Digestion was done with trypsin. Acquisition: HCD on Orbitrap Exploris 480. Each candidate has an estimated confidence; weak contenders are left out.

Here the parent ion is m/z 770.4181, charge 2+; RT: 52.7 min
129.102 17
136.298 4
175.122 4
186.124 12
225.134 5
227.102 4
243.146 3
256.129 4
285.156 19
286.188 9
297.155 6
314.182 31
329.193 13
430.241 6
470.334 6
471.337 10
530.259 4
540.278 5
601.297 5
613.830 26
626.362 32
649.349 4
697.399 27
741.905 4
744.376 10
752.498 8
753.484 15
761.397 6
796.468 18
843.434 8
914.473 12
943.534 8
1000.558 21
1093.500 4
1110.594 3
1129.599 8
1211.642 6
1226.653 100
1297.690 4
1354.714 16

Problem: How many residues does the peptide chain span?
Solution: 16 residues in total.

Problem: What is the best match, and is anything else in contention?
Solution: GKGAPEGFVAPVTPGR
Estimated confidence: 0.99

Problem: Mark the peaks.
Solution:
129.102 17 unassigned
136.298 4 unassigned
175.122 4 unassigned
186.124 12 b2
225.134 5 b3-18
227.102 4 int. PE
243.146 3 b3
256.129 4 int. TPG
285.156 19 unassigned
286.188 9 a4
297.155 6 b4-17
314.182 31 b4
329.193 13 y3
430.241 6 y4
470.334 6 unassigned
471.337 10 unassigned
530.259 4 int. PEGFV
540.278 5 b6
601.297 5 int. PEGFVA
613.830 26 y12(2+)
626.362 32 y6
649.349 4 y13(2+)
697.399 27 y7
741.905 4 y15(2+)
744.376 10 unassigned
752.498 8 unassigned
753.484 15 unassigned
761.397 6 unassigned
796.468 18 y8
843.434 8 b9
914.473 12 b10
943.534 8 y9
1000.558 21 y10
1093.500 4 unassigned
1110.594 3 b12
1129.599 8 y11
1211.642 6 b13
1226.653 100 y12
1297.690 4 y13
1354.714 16 y14

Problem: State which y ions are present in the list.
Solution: y3, y4, y6, y7, y8, y9, y10, y11, y12, y13, y14 and y15.